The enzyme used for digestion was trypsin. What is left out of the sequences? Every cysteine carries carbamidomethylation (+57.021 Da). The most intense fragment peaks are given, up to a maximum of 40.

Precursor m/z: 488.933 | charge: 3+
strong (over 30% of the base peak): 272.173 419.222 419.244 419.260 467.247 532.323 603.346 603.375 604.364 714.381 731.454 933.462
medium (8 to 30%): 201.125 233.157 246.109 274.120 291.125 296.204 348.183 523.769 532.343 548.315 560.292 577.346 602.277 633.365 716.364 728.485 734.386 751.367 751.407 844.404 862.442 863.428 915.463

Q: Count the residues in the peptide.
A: Residues: 13.

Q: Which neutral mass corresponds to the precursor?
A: 1463.777 Da, obtained as 3 × (m/z − 1.00728).

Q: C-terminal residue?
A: Arginine, written R.

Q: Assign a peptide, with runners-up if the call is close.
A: LSLFSGEQALFPR
Chance of being right: 99%

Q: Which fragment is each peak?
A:
201.125: b2
272.173: y2
296.204: b3-H2O
419.244: y3
532.323: y4
548.315: b5
603.375: y5
714.381: y6-NH3
716.364: b7-H2O
734.386: b7
844.404: b8-H2O
862.442: b8
915.463: b9-H2O
933.462: b9